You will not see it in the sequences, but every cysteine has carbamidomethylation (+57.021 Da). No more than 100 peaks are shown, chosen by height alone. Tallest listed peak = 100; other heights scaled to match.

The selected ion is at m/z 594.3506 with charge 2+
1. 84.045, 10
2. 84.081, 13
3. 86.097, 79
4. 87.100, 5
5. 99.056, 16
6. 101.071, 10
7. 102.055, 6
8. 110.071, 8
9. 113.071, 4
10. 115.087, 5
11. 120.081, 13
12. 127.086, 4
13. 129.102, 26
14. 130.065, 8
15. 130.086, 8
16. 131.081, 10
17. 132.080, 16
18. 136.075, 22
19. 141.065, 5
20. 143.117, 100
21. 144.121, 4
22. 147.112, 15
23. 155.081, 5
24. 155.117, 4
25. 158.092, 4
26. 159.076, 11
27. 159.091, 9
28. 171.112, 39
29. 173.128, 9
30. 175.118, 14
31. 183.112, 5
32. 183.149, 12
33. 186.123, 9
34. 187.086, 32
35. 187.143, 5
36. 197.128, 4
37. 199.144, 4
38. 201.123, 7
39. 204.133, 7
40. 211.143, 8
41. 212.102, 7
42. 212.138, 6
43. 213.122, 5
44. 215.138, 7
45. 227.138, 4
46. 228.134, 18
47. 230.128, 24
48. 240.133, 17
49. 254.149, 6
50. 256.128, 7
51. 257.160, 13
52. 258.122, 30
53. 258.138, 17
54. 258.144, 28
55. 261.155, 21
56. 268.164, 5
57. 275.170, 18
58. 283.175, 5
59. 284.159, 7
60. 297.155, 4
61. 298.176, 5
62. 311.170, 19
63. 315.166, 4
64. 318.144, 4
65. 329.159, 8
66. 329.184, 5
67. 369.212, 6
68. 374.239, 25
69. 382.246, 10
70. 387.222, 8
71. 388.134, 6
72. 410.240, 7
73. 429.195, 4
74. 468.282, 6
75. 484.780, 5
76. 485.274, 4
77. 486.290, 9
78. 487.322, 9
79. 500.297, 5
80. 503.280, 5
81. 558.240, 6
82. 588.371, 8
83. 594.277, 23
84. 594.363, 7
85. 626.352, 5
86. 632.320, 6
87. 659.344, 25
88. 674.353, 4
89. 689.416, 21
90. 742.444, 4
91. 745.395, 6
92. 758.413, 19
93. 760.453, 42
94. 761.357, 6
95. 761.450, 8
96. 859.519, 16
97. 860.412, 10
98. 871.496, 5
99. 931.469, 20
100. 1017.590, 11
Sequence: GLGTVATTLVQK
Confidence: 90%
Modifications: none
Molecular formula: C52H94N14O17
Error: -4.6 ppm
Share of listed intensity explained: 47%
Backbone bonds with an ion: 10 of 11
Precursor neutral mass: 1186.687 Da
Ion assignments: 84.045 Imm-Q-NH3, 84.081 Imm-K-NH3, 86.097 Imm-L/I, 87.100 Imm-L/I+i, 101.071 Imm-Q, 129.102 y1-H2O, 130.086 y1-NH3, 143.117 a2, 144.121 a2+i, 147.112 y1, 171.112 b2, 228.134 b3, 257.160 y2-H2O, 258.144 y2-NH3, 275.170 y2, 311.170 b4-H2O, 329.184 b4, 374.239 y3, 387.222 internal-ATTL, 410.240 b5-H2O, 487.322 y4, 500.297 y10-H2O^2, 588.371 y5, 689.416 y6, 742.444 y7-H2O, 760.453 y7, 761.450 y7+i, 859.519 y8, 1017.590 y10

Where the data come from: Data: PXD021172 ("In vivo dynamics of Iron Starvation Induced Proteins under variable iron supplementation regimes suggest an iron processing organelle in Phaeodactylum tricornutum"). The sample comes from Phaeodactylum tricornutum. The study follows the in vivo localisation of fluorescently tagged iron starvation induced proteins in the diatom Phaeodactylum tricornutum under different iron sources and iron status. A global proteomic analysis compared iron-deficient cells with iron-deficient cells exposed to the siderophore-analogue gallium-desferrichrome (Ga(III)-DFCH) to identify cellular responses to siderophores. Conditions of this sample: material: cells. Digested with trypsin. Mass spectrometer: Q Exactive Plus.